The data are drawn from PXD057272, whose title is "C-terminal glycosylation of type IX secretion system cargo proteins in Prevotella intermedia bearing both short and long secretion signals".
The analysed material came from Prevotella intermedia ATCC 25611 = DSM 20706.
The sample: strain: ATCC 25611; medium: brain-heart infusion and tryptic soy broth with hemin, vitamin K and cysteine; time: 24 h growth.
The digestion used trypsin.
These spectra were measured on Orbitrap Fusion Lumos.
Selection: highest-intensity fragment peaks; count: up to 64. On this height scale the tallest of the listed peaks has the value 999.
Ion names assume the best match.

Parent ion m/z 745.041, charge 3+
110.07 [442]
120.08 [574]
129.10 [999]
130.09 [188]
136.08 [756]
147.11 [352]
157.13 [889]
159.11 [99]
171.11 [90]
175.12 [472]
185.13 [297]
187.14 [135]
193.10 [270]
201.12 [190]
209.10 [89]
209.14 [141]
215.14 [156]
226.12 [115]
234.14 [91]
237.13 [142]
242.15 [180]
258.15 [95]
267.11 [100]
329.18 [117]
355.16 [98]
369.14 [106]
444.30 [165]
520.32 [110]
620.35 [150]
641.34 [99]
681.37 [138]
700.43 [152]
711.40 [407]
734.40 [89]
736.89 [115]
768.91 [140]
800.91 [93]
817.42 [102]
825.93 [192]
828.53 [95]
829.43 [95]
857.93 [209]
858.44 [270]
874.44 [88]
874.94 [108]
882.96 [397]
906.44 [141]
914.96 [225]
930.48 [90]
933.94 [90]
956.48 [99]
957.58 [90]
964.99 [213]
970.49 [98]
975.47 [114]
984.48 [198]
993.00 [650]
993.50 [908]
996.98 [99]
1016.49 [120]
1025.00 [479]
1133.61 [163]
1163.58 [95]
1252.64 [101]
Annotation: 120.08 immonium F; 136.08 immonium Y; 157.13 a2; 175.12 y1; 185.13 b2; 242.15 b3; 444.30 y3; 620.35 y9++; 734.40 y11-H2O++; 768.91 y12-CH4SO++; 800.91 y12++; 825.93 y13-CH4SO++; 857.93 y13++; 858.44 y13++ isotope; 882.96 y14-CH4SO++; 906.44 y14-NH3++; 914.96 y14++; 993.00 y16-CH4SO++; 993.50 y16-CH4SO++ isotope; 1016.49 y16-NH3++; 1025.00 y16++
ID: AIGYNNDM(+15.99)VYFIKEDLRR (prob. 90%)
Chemical formula: C99H153N27O30S
Monoisotopic mass: 2232.0997 Da
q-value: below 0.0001
Observed mass: 2232.101 Da
Order taken from the database: A1-I2, D7-V9, Y10-D15, L16-R17